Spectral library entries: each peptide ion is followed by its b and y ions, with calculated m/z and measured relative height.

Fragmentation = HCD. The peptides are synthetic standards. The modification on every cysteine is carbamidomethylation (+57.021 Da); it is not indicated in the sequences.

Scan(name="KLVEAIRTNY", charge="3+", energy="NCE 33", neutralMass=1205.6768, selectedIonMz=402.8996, ms2=[
    (182.081,100,"y1"),
    (242.186,40,"b2"),
    (341.255,60,"b3"),
    (405.763,12,"b7++"),
    (456.287,8,"b8++"),
    (470.297,35,"b4"),
    (541.334,53,"b5"),
    (553.273,63,"y4"),
    (666.357,28,"y5"),
    (737.394,15,"y6")
])

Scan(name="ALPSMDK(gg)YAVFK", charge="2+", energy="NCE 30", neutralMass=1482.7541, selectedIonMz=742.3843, ms2=[
    (147.113,5,"y1"),
    (185.128,4,"b2"),
    (294.181,11,"y2"),
    (393.250,3,"y3"),
    (464.287,3,"y4"),
    (558.281,2,"y8++"),
    (601.797,3,"y9++"),
    (627.350,3,"y5"),
    (650.324,100,"y10++"),
    (706.866,3,"y11++"),
    (869.488,4,"y6"),
    (984.515,5,"y7"),
    (1115.555,6,"y8"),
    (1202.587,8,"y9"),
    (1299.640,12,"y10")
])

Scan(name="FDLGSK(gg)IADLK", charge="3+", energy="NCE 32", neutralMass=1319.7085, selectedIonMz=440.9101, ms2=[
    (147.113,37,"y1"),
    (260.197,100,"y2"),
    (263.103,51,"b2"),
    (280.176,1,"y5++"),
    (375.224,18,"y3"),
    (376.187,5,"b3"),
    (401.245,3,"y6++"),
    (433.208,3,"b4"),
    (444.761,12,"y7++"),
    (446.261,57,"y4"),
    (473.272,8,"y8++"),
    (520.240,3,"b5"),
    (529.814,5,"y9++"),
    (559.345,46,"y5"),
    (762.378,2,"b6"),
    (801.483,5,"y6"),
    (888.515,11,"y7"),
    (945.536,16,"y8")
])

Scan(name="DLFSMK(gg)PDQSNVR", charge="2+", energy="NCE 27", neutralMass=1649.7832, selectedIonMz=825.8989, ms2=[
    (175.119,3,"y1"),
    (229.118,11,"b2"),
    (376.187,7,"b3"),
    (388.230,1,"y3"),
    (463.219,9,"b4"),
    (475.262,3,"y4"),
    (529.273,9,"y8++"),
    (594.259,2,"b5"),
    (594.793,6,"y9++"),
    (603.321,8,"y5"),
    (638.309,10,"y10++"),
    (711.843,10,"y11++"),
    (718.348,2,"y6"),
    (768.385,1,"y12++"),
    (815.401,100,"y7"),
    (836.397,16,"b6"),
    (1057.538,24,"y8"),
    (1188.579,10,"y9"),
    (1275.611,14,"y10"),
    (1422.679,2,"y11")
])